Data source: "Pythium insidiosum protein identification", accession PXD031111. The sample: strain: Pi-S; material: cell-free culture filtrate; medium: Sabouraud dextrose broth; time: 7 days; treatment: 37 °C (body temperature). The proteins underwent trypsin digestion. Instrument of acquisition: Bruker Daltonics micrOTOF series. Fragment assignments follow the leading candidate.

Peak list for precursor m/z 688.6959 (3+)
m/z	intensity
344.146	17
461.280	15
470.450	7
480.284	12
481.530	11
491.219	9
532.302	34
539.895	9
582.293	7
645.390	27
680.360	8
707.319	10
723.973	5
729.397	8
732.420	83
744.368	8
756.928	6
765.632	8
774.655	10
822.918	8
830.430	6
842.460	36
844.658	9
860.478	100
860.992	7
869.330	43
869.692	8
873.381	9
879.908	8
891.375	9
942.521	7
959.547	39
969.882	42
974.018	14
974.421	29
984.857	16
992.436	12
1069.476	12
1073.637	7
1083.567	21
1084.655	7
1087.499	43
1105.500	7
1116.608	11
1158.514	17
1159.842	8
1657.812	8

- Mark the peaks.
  {"y5": 461.28, "y6": 532.30, "y7": 645.39, "y8": 732.42, "y9": 860.48, "y10": 959.55, "y10 2+": 480.28, "b3": 344.15, "b4": 491.22, "b8": 891.38, "b9": 992.44, "b10": 1105.50, "y9-H2O": 842.46, "y10-NH3": 942.52, "b8-H2O": 873.38, "b9-H2O": 974.42, "b10-H2O": 1087.50}

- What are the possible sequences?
  1. DDLFNTNATIVQSLATAAAK	high, 99%

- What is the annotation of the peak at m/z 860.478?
  The ion y9 gives the peak at m/z 860.478; it corresponds to the last 9 residues (QSLATAAAK), charge 1+.

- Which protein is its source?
  Malate dehydrogenase (P43SY_008610, A0AAD5LJL8, Pythium insidiosum), residues 106 to 125.

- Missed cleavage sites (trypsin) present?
  Zero missed sites.